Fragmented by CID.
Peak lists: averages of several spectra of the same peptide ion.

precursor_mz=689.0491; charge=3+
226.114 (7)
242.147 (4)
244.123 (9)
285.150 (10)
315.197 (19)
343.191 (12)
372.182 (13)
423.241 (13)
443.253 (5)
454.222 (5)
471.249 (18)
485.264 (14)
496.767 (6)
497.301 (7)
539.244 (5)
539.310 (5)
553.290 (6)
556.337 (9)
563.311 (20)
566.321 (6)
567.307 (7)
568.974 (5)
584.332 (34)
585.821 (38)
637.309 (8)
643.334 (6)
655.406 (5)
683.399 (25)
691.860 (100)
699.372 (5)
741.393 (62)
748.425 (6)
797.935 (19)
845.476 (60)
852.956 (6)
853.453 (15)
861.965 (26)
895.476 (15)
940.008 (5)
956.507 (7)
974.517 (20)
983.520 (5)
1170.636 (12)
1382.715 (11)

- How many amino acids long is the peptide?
  It contains 20 residues.

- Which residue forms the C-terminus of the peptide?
  The residue is lysine (K).

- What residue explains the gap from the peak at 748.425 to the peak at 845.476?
  The observed gap, 97.051, agrees with the residue mass of proline (P), 97.053.

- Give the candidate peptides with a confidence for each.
  VSGVQIVPDPVEPGKPATFK (confidence 0.99)

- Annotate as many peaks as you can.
  y5: 563.31
y7: 748.43
y8: 845.48
y8(2+): 423.24
y9: 974.52
y11: 1170.64
y11(2+): 585.82
y12(2+): 643.33
y13: 1382.72
y13(2+): 691.86
y14(2+): 741.39
y15(2+): 797.94
y16(2+): 861.97
y18(2+): 940.01
y19(2+): 983.52
b3: 244.12
b4: 343.19
b5: 471.25
b6: 584.33
b7: 683.40
b9: 895.48
y9-H2O: 956.51
y16-H2O(2+): 852.96
y16-NH3(2+): 853.45
b3-H2O: 226.11
b5-NH3: 454.22
b6-H2O: 566.32
b6-NH3: 567.31
a4: 315.20
a5: 443.25
a6: 556.34
a7: 655.41
QI internal: 242.15
GVQ internal: 285.15
SGVQ internal: 372.18